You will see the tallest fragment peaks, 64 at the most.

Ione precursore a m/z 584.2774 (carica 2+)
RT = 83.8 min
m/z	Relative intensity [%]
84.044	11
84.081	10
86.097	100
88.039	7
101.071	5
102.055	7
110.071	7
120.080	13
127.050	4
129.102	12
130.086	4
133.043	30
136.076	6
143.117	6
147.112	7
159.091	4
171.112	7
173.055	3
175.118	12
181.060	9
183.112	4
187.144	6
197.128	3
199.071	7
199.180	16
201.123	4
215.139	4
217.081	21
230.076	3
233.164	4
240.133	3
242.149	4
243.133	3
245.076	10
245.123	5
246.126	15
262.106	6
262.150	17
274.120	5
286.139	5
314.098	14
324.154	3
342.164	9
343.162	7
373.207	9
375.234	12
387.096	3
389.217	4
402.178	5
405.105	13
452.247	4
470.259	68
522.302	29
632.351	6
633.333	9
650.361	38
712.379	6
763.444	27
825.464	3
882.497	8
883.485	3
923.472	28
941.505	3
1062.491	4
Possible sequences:
- DEC[Carbamidomethyl]LQFISR (0.99)
Formula: C49H78N14O17S
Error: +1.1 ppm
Source protein: Proteasome subunit beta (MEDL_34895, A0A8S3SNE4)
Organism: Mytilus edulis
Marked peaks: y1 +R = 175.118; y2 +S = 262.150; y3 +I = 375.234; y4 +F = 522.302; y5 +Q = 650.361; y6 +L = 763.444; y7 +C[Carbamidomethyl] = 923.472; b2 +DE = 245.076; b3 +C[Carbamidomethyl] = 405.105; y2-NH3 = 245.123; y5-H2O = 632.351; y5-NH3 = 633.333; b3-H2O = 387.096; a1 = 88.039; a2 = 217.081; IS-H2O internal = 183.112; IS internal = 201.123; LQ internal = 242.149; C[Carbamidomethyl]L-CO internal = 246.126; C[Carbamidomethyl]L internal = 274.120; LQF internal = 389.217; C[Carbamidomethyl]LQ internal = 402.178; E-H2O immonium = 84.044; L/I immonium = 86.097; Q immonium = 101.071; E immonium = 102.055; F immonium = 120.080; C(cam) immonium = 133.043

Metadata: Sample from Mytilus edulis. Experimental condition: material: digestive gland mitochondria; extract: phosphoprotein enrichment; treatment: hypoxia-reoxygenation (10 min anoxia, 15 min reoxygenation). Cleavage enzyme: trypsin. The instrument in this experiment was Q Exactive.